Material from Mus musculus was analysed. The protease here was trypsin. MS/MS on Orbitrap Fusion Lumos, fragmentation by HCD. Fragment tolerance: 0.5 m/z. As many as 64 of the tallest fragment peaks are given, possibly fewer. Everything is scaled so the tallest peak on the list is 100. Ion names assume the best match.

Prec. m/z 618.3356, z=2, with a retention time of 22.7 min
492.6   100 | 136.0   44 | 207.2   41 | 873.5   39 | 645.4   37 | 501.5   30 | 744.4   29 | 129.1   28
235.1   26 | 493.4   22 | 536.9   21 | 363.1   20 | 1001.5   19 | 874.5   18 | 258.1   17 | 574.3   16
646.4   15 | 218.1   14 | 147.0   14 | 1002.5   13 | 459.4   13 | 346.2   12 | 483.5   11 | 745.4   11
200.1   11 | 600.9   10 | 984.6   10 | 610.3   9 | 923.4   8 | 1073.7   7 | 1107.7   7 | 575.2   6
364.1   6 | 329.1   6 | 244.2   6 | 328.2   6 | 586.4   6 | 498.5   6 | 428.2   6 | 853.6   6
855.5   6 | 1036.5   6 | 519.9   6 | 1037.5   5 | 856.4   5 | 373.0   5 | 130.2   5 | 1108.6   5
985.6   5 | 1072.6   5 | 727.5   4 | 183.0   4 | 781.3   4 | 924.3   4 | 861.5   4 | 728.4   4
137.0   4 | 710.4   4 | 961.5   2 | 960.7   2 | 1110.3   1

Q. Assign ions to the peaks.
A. y(1) = 147.0 | y(2) = 218.1 | y(3) = 346.2 | y(4) = 459.4 | y(5) = 574.3 | y(6) = 645.4 | y(7) = 744.4 | y(8) = 873.5 | y(9) = 1001.5 | y(9)²⁺ = 501.5 | y(10)²⁺ = 536.9 | b(2) = 235.1 | b(3) = 363.1 | y(1)-H2O = 129.1 | y(2)-H2O = 200.1 | y(3)-H2O = 328.2 | y(7)-NH3 = 727.5 | y(8)-H2O = 855.5 | a(2) = 207.2 | parent-NH3²⁺ = 610.3 | b(3) M+1 = 364.1 | y(5) M+1 = 575.2 | y(6) M+1 = 646.4 | y(7) M+1 = 745.4 | y(8) M+1 = 874.5 | y(9) M+1 = 1002.5

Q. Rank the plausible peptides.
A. YAQEVADLKAK
Conf.: 99%

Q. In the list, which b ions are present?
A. b2 and b3.

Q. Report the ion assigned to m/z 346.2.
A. The peak at m/z 346.2 is y(3): the last 3 residues (KAK), charge 1+.

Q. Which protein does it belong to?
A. CAP-Gly domain-containing linker protein 2 (Clip2, Q9Z0H8), residues 589 to 599 (other genes whose proteins hold it: 1).